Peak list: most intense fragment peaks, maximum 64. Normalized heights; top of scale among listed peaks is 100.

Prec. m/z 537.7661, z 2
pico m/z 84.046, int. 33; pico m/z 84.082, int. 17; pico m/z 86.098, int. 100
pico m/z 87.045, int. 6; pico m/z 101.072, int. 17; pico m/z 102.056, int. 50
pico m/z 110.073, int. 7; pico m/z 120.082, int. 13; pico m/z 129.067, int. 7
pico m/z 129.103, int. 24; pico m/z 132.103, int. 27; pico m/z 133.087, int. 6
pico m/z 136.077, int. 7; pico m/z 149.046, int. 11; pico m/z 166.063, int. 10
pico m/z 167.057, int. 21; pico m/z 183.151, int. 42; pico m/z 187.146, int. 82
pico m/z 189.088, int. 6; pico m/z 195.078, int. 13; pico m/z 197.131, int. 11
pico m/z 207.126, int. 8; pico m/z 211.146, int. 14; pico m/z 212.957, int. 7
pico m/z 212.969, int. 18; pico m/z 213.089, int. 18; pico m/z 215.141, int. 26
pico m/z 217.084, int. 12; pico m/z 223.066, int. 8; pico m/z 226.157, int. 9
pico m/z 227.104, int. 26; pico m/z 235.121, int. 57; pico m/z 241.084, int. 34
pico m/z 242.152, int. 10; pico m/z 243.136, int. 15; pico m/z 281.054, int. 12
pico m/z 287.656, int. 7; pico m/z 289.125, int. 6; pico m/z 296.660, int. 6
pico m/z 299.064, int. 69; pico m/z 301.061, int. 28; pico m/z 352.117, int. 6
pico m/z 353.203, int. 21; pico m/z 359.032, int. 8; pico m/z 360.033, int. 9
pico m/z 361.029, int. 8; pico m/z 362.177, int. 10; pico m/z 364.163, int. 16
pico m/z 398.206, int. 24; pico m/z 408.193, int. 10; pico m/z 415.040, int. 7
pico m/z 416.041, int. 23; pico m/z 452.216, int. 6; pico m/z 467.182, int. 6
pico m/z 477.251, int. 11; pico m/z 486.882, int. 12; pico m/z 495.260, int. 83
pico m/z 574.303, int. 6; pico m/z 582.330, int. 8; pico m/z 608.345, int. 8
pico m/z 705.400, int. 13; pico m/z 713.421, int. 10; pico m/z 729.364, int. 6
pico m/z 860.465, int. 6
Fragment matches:
  132.103 y1 +L
  398.206 y3 +HE
  495.260 y4 +P
  608.345 y5 +L
  705.400 y6 +P
  353.203 y6 2+
  241.084 b2 +[-17.0265]-QE
  467.182 b4 +EP
  243.136 y2-H2O
  477.251 y4-H2O
  352.117 b3-H2O
  84.046 a1
  213.089 a2
  364.163 internal PHE
  574.303 internal PLPHE
  86.098 imm. L/I
  101.072 imm. Q
  102.056 imm. E
  110.073 imm. H
Peptide candidates:
* [-17.0265]-QEEPLPHEL (very high, 99%)
Molecular formula: C48H71N11O17 | Error: +13.7 ppm | Backbone bonds with an ion: 6 of 8 | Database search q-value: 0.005 | Observed mass: 1073.518 Da | Stretches of unproven order: Q1-E2, H7-E8

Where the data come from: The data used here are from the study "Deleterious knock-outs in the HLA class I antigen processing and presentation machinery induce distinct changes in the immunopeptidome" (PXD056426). In terms of species, the sample is from Homo sapiens. Enzyme field: none; sample not digested. Which instrument and fragmentation? Q Exactive HF and HCD.